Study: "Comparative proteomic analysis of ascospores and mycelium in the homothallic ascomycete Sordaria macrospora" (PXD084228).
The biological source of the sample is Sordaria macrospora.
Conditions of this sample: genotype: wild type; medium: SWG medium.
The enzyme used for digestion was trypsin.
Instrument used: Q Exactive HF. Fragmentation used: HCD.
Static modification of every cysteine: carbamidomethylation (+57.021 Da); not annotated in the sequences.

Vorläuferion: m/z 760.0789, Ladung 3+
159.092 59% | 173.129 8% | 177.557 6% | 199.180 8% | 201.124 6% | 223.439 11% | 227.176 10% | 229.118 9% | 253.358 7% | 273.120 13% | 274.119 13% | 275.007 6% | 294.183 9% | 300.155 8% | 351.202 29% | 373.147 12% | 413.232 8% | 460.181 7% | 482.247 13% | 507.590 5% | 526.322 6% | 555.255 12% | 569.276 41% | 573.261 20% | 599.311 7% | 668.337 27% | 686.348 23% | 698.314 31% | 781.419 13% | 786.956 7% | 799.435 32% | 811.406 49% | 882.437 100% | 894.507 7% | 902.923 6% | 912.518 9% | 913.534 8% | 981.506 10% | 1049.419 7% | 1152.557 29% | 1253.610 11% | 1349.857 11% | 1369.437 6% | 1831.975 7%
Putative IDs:
- ISWADLLLLTGNVALESMGFK (secure)
Chemical formula: C105H168N24O30S; Calculated monoisotopic mass: 2277.2079 Da; Precursor mass error: +3.1 ppm; Explained intensity: 85%; Bonds covered: 15 of 20; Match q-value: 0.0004; From protein: Catalase-peroxidase (katG, A0A8S8ZXI8); Residues: 142-162; Taxon: Sordaria macrospora; Stretches of unproven order: I1-S2, W3-D5, G11-N12, F20-K21
Fragment annotation:
y2 294.183
y3 351.202
y4 482.247
y5 569.276
y6 698.314
y7 811.406
y8 882.437
y9 981.506
y11 1152.557
y12 1253.610
b2 201.124
b5 573.261
b6 686.348
b7 799.435
b8 912.518
b5-H2O 555.255
b6-H2O 668.337
b7-H2O 781.419
b8-H2O 894.507
a2 173.129
internal-LL-CO 199.180
internal-LL 227.176
internal-DL 229.118
internal-TGN 273.120
internal-SW 274.119
internal-ADL 300.155
internal-WAD 373.147
internal-SWAD 460.181
W immonium 159.092